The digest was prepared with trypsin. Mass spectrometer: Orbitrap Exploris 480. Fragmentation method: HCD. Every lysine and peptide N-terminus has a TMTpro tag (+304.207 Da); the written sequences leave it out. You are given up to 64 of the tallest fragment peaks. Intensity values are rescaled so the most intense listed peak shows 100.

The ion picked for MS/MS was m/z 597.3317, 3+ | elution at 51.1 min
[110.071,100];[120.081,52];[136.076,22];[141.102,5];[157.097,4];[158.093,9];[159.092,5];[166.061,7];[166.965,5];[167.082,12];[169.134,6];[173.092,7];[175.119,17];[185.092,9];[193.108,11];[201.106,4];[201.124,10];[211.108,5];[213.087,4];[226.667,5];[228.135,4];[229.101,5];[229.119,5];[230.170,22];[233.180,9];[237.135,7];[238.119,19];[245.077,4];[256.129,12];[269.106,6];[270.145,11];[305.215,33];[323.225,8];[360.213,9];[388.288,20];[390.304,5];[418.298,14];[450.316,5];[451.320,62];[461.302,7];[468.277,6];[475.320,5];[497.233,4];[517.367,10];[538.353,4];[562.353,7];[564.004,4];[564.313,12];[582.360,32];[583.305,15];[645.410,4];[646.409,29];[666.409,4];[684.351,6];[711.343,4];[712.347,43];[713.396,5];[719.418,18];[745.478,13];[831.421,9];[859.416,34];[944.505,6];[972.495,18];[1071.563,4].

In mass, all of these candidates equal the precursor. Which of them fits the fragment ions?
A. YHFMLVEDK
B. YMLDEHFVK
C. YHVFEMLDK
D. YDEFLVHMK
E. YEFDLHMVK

Which one? D, YDEFLVHMK. Tally of matched b and y ions: 2 for A, 2 for B, 2 for C, 10 for D and 4 for E.

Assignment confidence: 99%
Assignments: immonium H at 110.071 | immonium F at 120.081 | immonium Y at 136.076 | int. VH at 237.135 | int. DE at 245.077 | int. HM at 269.106 | cleaved tag at 305.215 | y(3)++ at 360.213 | y(1) at 451.320 | b(1) at 468.277 | y(2) at 582.360 | b(2) at 583.305 | a(3) at 684.351 | b(3) at 712.347 | y(3) at 719.418 | a(4) at 831.421 | b(4) at 859.416 | a(5) at 944.505 | b(5) at 972.495 | b(6) at 1071.563